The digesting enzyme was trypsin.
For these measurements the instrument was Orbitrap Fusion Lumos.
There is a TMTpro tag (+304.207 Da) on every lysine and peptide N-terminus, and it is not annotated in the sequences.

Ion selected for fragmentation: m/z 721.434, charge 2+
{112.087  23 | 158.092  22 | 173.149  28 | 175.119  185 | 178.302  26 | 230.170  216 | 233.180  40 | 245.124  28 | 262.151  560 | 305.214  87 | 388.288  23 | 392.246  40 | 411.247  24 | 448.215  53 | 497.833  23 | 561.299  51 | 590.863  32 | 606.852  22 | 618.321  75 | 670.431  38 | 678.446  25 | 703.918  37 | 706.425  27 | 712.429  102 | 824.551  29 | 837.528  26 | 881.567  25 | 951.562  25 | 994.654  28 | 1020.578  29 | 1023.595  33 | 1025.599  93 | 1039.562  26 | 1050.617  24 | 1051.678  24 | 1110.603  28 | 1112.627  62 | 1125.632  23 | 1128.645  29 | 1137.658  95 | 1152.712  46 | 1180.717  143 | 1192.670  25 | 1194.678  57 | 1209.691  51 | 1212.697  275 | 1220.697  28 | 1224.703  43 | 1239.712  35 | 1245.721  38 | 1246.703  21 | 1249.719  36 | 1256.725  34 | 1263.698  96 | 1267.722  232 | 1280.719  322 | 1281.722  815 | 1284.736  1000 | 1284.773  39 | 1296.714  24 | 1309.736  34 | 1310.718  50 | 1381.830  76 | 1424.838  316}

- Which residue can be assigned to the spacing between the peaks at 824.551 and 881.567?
  The separation is 57.016, consistent with glycine (G) at residue mass 57.021.

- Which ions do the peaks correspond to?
  175.119: y1 +R, 262.151: y2 +S, 448.215: y4 +GE, 561.299: y5 +L, 618.321: y6 +G, 1050.617: y7 +K, 392.246: b1 +S, 824.551: b2 +K, 881.567: b3 +G, 994.654: b4 +L, 497.833: b4 2+, 1051.678: b5 +G, 1180.717: b6 +E, 590.863: b6 2+, 158.092: y1-NH3, 245.124: y2-NH3, 712.429: p-H2O 2+, 112.087: R-NH3 immonium, 305.214: whole tag

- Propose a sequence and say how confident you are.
  #1 SKGLGESR: 99%